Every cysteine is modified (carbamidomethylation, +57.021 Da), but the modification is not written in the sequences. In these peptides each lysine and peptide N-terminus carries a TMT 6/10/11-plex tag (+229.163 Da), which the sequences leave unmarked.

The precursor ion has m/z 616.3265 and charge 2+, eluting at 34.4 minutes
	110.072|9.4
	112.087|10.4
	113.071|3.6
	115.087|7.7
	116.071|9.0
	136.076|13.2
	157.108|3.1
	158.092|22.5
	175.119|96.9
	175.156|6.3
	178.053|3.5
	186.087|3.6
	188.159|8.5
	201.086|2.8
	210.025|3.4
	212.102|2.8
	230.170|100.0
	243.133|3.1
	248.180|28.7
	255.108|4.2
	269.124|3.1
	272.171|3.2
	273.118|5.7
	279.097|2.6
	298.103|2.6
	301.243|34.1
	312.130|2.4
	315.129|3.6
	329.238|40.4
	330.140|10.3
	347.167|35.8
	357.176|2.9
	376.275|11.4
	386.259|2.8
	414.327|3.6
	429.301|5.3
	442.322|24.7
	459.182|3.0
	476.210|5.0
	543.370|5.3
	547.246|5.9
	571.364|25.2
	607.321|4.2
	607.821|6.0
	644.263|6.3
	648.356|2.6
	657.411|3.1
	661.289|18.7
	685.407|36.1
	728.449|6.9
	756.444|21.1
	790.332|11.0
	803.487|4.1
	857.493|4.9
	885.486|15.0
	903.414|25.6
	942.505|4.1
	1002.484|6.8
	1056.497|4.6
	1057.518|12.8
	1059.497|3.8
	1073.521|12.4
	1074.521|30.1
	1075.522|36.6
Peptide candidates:
#1 VLENAEGDR - 99%
Formula: C48[13C]4H87N14[15N]O19
Calculated mass: 1230.6407 Da
Precursor mass error: -1.8 ppm
Matched intensity: 71%
Precursor neutral mass: 1230.638 Da
Order not shown by the fragments: none
Matched peaks:
175.119	y1
347.167	y3
476.210	y4
547.246	y5
661.289	y6
790.332	y7
903.414	y8
329.238	b1
442.322	b2
571.364	b3
685.407	b4
756.444	b5
885.486	b6
942.505	b7
157.108	y1-H2O
158.092	y1-NH3
273.118	y2-NH3
330.140	y3-NH3
459.182	y4-NH3
644.263	y6-NH3
301.243	a1
414.327	a2
543.370	a3
657.411	a4
728.449	a5
857.493	a6
607.321	precursor-H2O^2
186.087	internal NA
201.086	internal AE
243.133	internal LE
315.129	internal ENA
357.176	internal LEN
112.087	imm(R-NH3)
230.170	tag ion
607.821	precursor-H2O^2 isotope

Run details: Cleaved with trypsin.